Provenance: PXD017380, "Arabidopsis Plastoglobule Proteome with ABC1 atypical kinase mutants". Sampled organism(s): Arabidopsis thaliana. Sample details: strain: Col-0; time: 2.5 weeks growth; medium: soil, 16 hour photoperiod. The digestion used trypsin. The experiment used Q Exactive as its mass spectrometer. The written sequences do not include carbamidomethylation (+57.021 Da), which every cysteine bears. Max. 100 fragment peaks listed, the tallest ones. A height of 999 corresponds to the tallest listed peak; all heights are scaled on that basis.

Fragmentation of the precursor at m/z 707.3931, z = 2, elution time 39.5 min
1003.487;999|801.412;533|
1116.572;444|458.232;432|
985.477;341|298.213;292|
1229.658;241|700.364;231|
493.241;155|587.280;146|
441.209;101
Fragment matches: 298.213 [b3] | 441.209 [y4-NH3] | 458.232 [y4] | 493.241 [y8-H2O 2+] | 587.280 [y5] | 700.364 [y6] | 801.412 [y7] | 985.477 [y8-H2O] | 1003.487 [y8] | 1116.572 [y9] | 1229.658 [y10]
Putative peptide: AILLW[Oxidation]TLEPGER
Probability: 0.90
Modifications: oxidation on W5 | Monoisotopic mass: 1412.7664 Da | Precursor error: +3.7 ppm | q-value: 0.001 | Source protein: Annexin D1 (ANN1, Q9SYT0) | Protein's organism: Arabidopsis thaliana | Precursor neutral mass: 1412.772 Da